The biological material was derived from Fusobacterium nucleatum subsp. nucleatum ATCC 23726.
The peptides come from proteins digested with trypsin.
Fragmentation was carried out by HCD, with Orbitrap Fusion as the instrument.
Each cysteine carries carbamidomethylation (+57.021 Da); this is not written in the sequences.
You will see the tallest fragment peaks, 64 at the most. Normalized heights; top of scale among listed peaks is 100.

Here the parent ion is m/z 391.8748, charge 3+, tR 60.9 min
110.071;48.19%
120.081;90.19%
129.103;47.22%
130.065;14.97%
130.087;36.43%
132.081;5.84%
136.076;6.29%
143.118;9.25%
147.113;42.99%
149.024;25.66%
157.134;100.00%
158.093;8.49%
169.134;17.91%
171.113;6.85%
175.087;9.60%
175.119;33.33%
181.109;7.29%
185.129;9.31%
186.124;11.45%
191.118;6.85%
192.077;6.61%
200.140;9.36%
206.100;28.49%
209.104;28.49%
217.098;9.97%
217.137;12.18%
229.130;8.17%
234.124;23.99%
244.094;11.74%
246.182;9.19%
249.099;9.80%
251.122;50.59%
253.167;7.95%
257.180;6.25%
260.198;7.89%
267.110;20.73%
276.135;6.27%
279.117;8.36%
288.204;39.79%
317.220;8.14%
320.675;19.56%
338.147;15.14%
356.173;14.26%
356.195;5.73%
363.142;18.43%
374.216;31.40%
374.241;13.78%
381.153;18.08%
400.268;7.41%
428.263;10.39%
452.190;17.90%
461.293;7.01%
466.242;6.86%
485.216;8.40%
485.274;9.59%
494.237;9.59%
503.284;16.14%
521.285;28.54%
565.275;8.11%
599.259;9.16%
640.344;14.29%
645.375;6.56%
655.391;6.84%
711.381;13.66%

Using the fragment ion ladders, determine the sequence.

Precursor at m/z 391.8748 and 3+, hence neutral mass 1172.603 Da.

Series: y; read from: C-terminus; start: water plus a proton (19.018):
y1 147.113: +128.095 = K
y2 260.198: +113.085 = L/I
y3 374.241: +114.043 = N
y4 503.284: +129.043 = E
y5 640.344: +137.060 = H
y6 711.381: +71.037 = A
Taking the last y ion from MH+ leaves 462.23 = a gap (residues unknown)

Together the steps give [462.23 Da]AHENLK, with each open stretch written as its mass. Leu and Ile weigh the same, so both are written L.

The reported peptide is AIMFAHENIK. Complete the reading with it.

462.23: AIMF, 462.230 by calculation
Whole peptide: calculated 1172.601 Da, measured 1172.603.

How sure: confident
Ions assigned: imm. H (110.071), imm. F (120.081), y1-18 (129.103), y1-17 (130.087), y1 (147.113), a2 (157.134), b2 (185.129), y2 (260.198), y5^2 (320.675), int(AHE) (338.147), int(FAH) (356.173), y6^2 (356.195), int(HEN-18) (363.142), y3 (374.241), int(HEN) (381.153), int(AHEN) (452.190), int(FAHE) (485.216), y4-18 (485.274), int(HENI) (494.237), y4 (503.284), y5 (640.344), y6 (711.381)